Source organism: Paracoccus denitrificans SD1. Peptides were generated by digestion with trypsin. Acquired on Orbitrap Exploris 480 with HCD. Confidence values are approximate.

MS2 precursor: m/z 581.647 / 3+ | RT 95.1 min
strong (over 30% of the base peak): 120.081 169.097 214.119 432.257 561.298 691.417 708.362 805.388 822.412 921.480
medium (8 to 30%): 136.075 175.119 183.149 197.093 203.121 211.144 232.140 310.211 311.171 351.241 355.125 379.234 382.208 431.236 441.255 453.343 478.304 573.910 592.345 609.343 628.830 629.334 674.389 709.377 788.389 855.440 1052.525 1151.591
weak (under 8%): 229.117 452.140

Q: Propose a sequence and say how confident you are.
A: VNPAPLVMVNFESLGR
P(correct): 99%
Alternatives: none found

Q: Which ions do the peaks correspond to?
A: 175.119 (y1); 232.140 (y2); 432.257 (y4); 561.298 (y5); 708.362 (y6); 822.412 (y7); 921.480 (y8); 1052.525 (y9); 1151.591 (y10); 214.119 (b2); 311.171 (b3); 382.208 (b4); 592.345 (b6); 691.417 (b7); 805.388 (y7-17); 197.093 (b2-17); 674.389 (b7-17); 169.097 (int. PA); 183.149 (int. PL-28); 211.144 (int. PL); 310.211 (int. PLV); 379.234 (int. PAPL); 441.255 (int. PLVM); 478.304 (int. PAPLV); 609.343 (int. PAPLVM); 120.081 (imm F)